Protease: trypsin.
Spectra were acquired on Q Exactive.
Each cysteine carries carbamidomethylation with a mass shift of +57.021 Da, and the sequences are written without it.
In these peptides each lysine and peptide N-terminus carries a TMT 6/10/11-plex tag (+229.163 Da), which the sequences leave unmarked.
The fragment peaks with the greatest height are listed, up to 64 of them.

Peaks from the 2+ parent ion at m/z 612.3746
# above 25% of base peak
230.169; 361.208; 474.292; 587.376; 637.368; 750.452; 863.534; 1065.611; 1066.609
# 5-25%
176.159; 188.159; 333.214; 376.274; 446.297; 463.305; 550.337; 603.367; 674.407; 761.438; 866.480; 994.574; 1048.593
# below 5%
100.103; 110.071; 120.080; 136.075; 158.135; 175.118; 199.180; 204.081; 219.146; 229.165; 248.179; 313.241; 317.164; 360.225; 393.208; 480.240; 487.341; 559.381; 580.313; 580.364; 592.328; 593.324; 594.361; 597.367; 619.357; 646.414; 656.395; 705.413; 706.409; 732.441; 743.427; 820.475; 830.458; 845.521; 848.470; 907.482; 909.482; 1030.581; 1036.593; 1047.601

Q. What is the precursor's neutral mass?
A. A neutral mass of 1222.735 Da follows from (m/z − 1.00728) × 2.

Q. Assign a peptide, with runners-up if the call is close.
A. MLLSSSK
ID confidence: 99%
Also possible: none close

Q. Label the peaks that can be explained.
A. 230.169 [whole tag] | 333.214 [a1] | 361.208 [b1] | 376.274 [y1] | 446.297 [a2] | 463.305 [y2] | 474.292 [b2] | 550.337 [y3] | 559.381 [a3] | 587.376 [b3] | 603.367 [parent-H2O²⁺] | 619.357 [y4-H2O] | 637.368 [y4] | 646.414 [a4] | 656.395 [b4-H2O] | 674.407 [b4] | 732.441 [y5-H2O] | 743.427 [b5-H2O] | 750.452 [y5] | 761.438 [b5] | 820.475 [a6] | 830.458 [b6-H2O] | 845.521 [y6-H2O] | 848.470 [b6] | 863.534 [y6]

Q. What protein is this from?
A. Catenin alpha (NEMVEDRAFT_v1g82641, A7RIF5), residues 205 to 211.

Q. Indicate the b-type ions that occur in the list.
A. b1, b2, b3, b4, b5 and b6.